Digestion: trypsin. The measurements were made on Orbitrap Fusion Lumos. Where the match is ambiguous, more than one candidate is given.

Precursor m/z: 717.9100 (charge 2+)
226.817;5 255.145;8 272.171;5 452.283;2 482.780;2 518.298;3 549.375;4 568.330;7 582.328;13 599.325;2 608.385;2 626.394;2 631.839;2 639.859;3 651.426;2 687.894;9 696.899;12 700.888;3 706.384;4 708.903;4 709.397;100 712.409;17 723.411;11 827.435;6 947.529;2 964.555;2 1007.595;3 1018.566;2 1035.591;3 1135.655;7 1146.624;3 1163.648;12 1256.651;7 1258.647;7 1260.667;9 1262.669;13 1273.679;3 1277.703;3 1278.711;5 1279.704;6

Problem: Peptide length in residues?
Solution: Number of residues: 9.

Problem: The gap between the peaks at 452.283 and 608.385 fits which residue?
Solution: That is a gap of 156.102, so it matches arginine (R) (residue mass 156.101).

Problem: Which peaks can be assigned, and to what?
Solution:
| m/z | ion |
|---|---|
| 255.15 | y2-NH3 |
| 272.17 | y2 |
| 452.28 | b1 |
| 482.78 | b5^2 |
| 518.30 | b6^2 |
| 582.33 | b7^2 |
| 599.33 | y5 |
| 608.39 | b2 |
| 706.38 | b3-NH3 |
| 708.90 | precursor-H2O^2 |
| 709.40 | precursor-NH3^2 |
| 712.41 | y6 |
| 723.41 | b3 |
| 827.44 | y7 |
| 947.53 | b5-NH3 |
| 964.56 | b5 |
| 1007.60 | a6 |
| 1018.57 | b6-NH3 |
| 1035.59 | b6 |
| 1135.66 | a7 |
| 1146.62 | b7-NH3 |
| 1163.65 | b7 |

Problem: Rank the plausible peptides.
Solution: [TMTpro]-FRDIQAQPR
Reliability: 0.99
Also possible: none

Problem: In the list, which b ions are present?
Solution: b1, b2, b3, b5, b6 and b7.

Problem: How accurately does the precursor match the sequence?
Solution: From the calculated m/z, 717.9105, an error of -0.7 ppm follows.

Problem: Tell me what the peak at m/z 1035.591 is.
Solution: The ion b6 gives the peak at m/z 1035.591; it corresponds to the first 6 residues (FRDIQA), charge 1+.